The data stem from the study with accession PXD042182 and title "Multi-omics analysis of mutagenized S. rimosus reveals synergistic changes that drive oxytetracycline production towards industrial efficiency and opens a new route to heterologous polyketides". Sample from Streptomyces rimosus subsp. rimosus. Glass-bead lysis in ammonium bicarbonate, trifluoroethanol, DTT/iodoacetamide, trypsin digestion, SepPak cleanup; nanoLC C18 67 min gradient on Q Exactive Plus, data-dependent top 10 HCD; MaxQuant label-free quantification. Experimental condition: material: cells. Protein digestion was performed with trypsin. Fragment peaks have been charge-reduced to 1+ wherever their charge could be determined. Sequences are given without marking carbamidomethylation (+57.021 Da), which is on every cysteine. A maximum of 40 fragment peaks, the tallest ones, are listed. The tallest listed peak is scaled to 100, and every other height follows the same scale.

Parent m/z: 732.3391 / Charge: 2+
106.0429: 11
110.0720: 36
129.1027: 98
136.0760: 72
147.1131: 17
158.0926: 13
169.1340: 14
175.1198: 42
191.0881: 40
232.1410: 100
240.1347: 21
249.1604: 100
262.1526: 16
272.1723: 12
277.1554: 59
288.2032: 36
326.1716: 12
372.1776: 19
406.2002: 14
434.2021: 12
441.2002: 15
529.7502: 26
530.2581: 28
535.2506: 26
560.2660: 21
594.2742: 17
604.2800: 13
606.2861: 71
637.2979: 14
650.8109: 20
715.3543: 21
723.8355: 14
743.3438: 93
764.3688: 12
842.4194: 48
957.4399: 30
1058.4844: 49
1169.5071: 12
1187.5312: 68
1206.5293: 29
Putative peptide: YLETDVHATSDGR 99%
Formula: C61H94N18O24; Intensity explained: 69%; Bond coverage: 11 of 12; Protein: Glycerophosphoryl diester phosphodiesterase (ugpQ1, A0ABY3YT20); Protein positions: 53-65; Neutral mass: 1462.664 Da; Residues the ladder does not order: S10-D11
What each peak is: 175.1198 is y1+, 232.1410 is y2+, 434.2021 is y4+, 535.2506 is y5+, 606.2861 is y6+, 743.3438 is y7+, 372.1776 is y7++, 842.4194 is y8+, 957.4399 is y9+, 1058.4844 is y10+, 529.7502 is y10++, 1187.5312 is y11+, 594.2742 is y11++, 650.8109 is y12++, 277.1554 is b2+, 406.2002 is b3+, 158.0926 is y1-NH3+, 1169.5071 is y11-H2O+, 249.1604 is a2+, 723.8355 is prec-NH3++, 110.0720 is immonium H, 136.0760 is immonium Y